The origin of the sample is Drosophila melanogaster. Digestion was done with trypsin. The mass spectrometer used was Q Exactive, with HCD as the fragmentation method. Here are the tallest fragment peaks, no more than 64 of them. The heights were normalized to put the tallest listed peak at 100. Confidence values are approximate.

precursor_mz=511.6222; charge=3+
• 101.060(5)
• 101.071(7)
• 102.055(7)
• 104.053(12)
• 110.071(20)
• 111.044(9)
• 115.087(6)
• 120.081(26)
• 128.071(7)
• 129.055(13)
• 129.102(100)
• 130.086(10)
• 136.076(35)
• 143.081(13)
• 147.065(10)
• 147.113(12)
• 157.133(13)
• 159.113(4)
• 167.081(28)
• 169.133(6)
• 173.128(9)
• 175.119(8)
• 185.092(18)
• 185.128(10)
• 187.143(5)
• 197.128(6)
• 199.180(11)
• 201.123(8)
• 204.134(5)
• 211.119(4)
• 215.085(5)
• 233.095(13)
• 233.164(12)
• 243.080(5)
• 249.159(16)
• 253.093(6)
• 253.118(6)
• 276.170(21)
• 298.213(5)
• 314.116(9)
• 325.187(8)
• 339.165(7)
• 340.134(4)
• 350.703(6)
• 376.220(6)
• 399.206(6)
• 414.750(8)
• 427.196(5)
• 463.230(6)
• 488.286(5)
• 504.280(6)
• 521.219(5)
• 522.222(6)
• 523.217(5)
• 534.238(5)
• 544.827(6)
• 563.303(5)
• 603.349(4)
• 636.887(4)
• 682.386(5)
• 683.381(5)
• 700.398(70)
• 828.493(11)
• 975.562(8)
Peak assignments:
129.10 y1-H2O
700.40 y6
120.08 immonium F
233.10 a2
104.05 immonium M
147.11 y1
828.49 y7
130.09 y1-NH3
314.12 b3-H2O
975.56 y8
325.19 internal PVQ
414.75 y7²⁺
101.07 immonium Q
102.06 a1
544.83 y9²⁺
376.22 y3
504.28 y4
350.70 y6²⁺
298.21 internal ALI
243.08 b2-H2O
427.20 b4-H2O
488.29 y8²⁺
682.39 y6-H2O
603.35 y5
636.89 y11²⁺
Call: EMALIFKPVQTQK, 0.99
Mods: none | Chemical formula: C70H117N17O19S | Mass error: +1.0 ppm | Explained intensity: 49% | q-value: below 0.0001 | From protein: Zinc finger CCCH domain-containing protein 15 homolog (CG8635, Q7JWR9) | Residues: 76-88 | Order taken from the database: E1-M2, A3-L4, T11-Q12